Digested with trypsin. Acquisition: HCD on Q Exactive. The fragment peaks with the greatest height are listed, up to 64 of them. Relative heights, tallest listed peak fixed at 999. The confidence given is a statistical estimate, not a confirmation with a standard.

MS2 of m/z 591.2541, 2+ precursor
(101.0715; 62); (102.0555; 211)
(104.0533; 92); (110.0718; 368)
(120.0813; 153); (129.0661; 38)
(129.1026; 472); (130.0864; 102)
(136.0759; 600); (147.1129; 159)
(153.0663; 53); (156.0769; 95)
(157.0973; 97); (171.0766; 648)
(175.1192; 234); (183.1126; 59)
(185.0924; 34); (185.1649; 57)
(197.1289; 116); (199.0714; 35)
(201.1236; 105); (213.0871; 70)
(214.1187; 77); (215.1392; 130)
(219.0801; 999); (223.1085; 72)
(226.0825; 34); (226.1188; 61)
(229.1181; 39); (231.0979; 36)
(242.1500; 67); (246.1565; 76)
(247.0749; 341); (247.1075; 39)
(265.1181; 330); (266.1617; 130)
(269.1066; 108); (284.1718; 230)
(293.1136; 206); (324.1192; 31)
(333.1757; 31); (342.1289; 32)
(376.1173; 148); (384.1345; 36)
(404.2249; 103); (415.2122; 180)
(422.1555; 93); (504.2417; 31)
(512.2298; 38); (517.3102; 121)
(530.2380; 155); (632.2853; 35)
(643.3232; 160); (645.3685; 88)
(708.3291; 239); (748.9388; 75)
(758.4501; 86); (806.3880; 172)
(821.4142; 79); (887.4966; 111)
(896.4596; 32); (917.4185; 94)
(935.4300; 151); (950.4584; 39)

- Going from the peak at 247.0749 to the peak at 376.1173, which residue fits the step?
  They sit 129.0424 apart, and that matches glutamate (E) (residue mass 129.0426).

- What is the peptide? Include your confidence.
  DMEYLDMHK
Conf.: confident
Also possible: none found

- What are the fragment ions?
  a2+ (219.08); Imm-Y (136.08); y1-H2O+ (129.10); Imm-H (110.07); b2+ (247.07); y2+ (284.17); Imm-E (102.06); y3+ (415.21); y6+ (806.39); y5+ (643.32); y1+ (147.11); y4+ (530.24); y7+ (935.43); b3+ (376.12); y2-H2O+ (266.16); internal MH (269.11); internal LD-CO (201.12); y1-NH3+ (130.09); y7-H2O+ (917.42); Imm-M (104.05); internal LD (229.12); y4-H2O+ (512.23); internal DMH (384.13)
Probable second peptide in the scan: YEELQITAGR (2+), giving y1+ (175.12); b2+ (293.11); y4+ (404.22); b3+ (422.16); y5+ (517.31); y6+ (645.37); y7+ (758.45); y8+ (887.50)